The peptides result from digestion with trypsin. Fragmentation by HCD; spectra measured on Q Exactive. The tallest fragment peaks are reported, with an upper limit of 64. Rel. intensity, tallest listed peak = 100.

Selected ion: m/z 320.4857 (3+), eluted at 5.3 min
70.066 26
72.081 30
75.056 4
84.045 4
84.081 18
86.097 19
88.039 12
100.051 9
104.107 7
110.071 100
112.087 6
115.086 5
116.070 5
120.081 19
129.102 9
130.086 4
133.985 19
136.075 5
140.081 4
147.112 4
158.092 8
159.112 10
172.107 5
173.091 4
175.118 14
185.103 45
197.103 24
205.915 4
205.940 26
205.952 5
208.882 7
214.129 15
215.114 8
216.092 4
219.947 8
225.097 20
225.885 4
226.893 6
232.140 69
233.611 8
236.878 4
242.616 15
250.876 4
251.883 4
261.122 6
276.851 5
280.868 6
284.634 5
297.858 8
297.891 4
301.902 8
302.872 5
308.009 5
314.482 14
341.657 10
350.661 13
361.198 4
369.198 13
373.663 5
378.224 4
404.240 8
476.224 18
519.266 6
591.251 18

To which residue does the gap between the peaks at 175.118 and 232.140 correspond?
The two peaks differ by 57.022; this matches glycine (G), residue mass 57.021.

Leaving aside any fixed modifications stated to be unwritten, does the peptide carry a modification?
No reportable modification.

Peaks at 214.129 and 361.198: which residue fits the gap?
Observed 147.069, residue mass 147.068, matched to phenylalanine (F).

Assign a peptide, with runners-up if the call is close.
GRFDDHGR - secure, 99%

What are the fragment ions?
175.118 (y1+ +R), 232.140 (y2+ +G), 369.198 (y3+ +H), 185.103 (y3++), 242.616 (y4++ +D), 373.663 (y6++ +FD), 214.129 (b2+ +GR), 361.198 (b3+ +F), 476.224 (b4+ +D), 591.251 (b5+ +D), 158.092 (y1-NH3+), 215.114 (y2-NH3+), 233.611 (y4-H2O++), 197.103 (b2-NH3+), 314.482 (p-H2O+++), 88.039 (imm. D), 110.071 (imm. H), 112.087 (imm. R-NH3), 120.081 (imm. F)

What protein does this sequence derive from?
ATP-dependent RNA helicase DDX3Y (Ddx3y, Q62095), residues 94 to 101.